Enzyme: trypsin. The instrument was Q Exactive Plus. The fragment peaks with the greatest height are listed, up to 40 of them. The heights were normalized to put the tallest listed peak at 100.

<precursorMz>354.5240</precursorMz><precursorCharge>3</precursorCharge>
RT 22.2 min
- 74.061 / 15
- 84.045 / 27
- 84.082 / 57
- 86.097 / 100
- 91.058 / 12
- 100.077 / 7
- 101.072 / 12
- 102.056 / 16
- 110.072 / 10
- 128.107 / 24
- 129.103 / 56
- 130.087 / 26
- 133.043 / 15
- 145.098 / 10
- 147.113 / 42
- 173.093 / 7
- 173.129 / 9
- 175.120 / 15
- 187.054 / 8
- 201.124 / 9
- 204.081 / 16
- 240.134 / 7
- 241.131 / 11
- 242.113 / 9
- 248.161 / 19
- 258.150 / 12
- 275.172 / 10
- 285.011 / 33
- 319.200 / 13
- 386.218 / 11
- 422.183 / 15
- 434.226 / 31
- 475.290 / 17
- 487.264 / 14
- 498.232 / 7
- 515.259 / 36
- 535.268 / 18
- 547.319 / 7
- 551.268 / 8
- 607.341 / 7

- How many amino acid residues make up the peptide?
  Residue count: 9.

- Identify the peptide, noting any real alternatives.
  1. TRQELDATK, probability 0.99

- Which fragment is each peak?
  y(1)²⁺ (74.061); E-H2O immonium (84.045); K-NH3 immonium (84.082); L/I immonium (86.097); Q immonium (101.072); E immonium (102.056); y(1)-H2O (129.103); y(1)-NH3 (130.087); int AT-CO (145.098); y(1) (147.113); int AT (173.093); b(2)-NH3 (241.131); y(2) (248.161); y(3) (319.200); b(3) (386.218); y(4) (434.226); a(4) (487.264); b(4)-NH3 (498.232); b(4) (515.259); y(5) (547.319)